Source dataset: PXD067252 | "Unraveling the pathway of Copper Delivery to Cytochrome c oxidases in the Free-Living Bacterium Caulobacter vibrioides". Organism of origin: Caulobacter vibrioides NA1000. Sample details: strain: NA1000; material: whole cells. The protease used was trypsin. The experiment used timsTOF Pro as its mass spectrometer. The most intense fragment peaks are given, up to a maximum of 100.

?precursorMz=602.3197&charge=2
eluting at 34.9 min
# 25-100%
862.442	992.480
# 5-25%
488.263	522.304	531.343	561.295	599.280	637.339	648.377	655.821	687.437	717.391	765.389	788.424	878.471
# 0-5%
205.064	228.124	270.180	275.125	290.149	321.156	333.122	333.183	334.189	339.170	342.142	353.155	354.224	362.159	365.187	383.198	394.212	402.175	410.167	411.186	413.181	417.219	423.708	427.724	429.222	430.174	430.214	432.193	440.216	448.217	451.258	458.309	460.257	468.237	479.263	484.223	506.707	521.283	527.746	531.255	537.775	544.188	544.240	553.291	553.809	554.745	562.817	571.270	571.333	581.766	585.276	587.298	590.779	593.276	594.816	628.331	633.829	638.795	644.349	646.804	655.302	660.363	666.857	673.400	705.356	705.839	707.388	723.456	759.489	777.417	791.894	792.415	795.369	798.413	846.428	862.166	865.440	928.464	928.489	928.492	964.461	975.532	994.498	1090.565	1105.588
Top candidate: LDIPQDAIYR [99%]
Molecular formula: C54H86N14O17
Theoretical neutral mass: 1202.6295 Da
Explained intensity: 31%
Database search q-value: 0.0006
Protein: Phosphoglycerate mutase family protein (CCNA_01413, A0A0H3C7A6)
Protein's organism: Caulobacter vibrioides
Neutral mass: 1202.625 Da
Residues whose order the peaks leave open: I8-R10
Ions assigned:
321.156,y2-NH3+
383.198,y6++
451.258,y3+
479.263,y8-H2O++
488.263,y8++
522.304,y4+
637.339,y5+
765.389,y6+
862.442,y7+
975.532,y8+
1090.565,y9+